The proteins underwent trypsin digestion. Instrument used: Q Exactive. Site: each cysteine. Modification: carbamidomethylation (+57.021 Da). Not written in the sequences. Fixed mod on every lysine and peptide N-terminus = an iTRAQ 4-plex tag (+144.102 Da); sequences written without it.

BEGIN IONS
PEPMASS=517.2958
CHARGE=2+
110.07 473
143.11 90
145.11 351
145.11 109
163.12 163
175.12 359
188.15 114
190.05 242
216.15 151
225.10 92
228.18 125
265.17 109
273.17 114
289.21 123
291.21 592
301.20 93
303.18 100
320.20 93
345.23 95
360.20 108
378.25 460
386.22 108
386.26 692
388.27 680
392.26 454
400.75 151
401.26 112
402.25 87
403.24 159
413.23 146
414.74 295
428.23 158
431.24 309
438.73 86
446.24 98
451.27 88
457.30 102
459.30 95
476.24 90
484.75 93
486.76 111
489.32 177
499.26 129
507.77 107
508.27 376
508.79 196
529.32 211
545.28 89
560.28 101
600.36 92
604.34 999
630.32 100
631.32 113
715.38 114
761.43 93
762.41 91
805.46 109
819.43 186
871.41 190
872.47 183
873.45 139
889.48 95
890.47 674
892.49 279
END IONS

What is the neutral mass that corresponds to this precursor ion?
Evaluating 2 × (m/z − 1.00728) gives 1032.577 Da.

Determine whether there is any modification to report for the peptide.
Nope.

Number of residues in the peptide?
A total of 7 residues.

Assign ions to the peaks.
| m/z | ion |
|---|---|
| 291.21 | y1 |
| 392.26 | y2 |
| 489.32 | y3 |
| 761.43 | y6 |
| 273.17 | b1 |
| 431.24 | b3 |
| 545.28 | b4 |
| 413.23 | b3-H2O |
| 403.24 | a3 |
| 508.79 | p-NH3²⁺ |
| 145.11 | tag ion |

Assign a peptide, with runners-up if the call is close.
QTGNPTK, probability 95%

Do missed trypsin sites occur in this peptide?
No.

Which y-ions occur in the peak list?
y1, y2, y3 and y6.

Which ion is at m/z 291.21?
Ion: y1. m/z: 291.21. Corresponds to the last residue (K), charge 1+.